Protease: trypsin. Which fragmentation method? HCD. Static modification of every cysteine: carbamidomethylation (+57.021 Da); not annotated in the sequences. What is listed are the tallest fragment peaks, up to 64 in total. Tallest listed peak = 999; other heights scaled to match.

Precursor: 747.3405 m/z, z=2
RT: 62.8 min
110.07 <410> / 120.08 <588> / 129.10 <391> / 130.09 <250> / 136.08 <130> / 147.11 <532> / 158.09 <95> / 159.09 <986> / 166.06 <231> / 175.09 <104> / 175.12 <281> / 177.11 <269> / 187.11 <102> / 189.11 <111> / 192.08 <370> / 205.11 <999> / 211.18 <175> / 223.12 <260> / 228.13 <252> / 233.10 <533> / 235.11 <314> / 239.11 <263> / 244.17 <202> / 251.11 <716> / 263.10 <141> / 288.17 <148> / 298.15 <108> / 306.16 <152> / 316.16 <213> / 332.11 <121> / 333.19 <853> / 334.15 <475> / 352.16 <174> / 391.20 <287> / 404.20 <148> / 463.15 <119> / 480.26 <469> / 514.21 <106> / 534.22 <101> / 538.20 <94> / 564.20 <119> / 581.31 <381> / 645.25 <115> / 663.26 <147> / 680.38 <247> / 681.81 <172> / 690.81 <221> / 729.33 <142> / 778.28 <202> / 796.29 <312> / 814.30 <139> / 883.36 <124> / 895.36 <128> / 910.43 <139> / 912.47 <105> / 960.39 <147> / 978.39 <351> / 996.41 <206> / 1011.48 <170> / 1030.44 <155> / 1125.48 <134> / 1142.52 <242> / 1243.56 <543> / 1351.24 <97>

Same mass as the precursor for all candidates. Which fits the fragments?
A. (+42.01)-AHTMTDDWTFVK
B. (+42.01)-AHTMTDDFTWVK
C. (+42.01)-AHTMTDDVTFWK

C, i.e. (+42.01)-AHTMTDDVTFWK.

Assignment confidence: very strong, 99%
Peak identities: 110.07 Imm-H, 120.08 Imm-F, 129.10 y1-H2O, 130.09 y1-NH3, 147.11 y1, 159.09 Imm-W, 223.12 a2, 233.10 b2-H2O, 239.11 int HT, 251.11 b2, 316.16 y2-NH3, 332.11 int TDD, 333.19 y2, 334.15 b3-H2O, 352.16 b3, 463.15 int MTDD, 480.26 y3, 581.31 y4, 680.38 y5, 681.81 y11-H2O++, 690.81 y11++, 796.29 b7-H2O, 814.30 b7, 895.36 b8-H2O, 910.43 y7, 996.41 b9-H2O, 1011.48 y8, 1142.52 y9, 1243.56 y10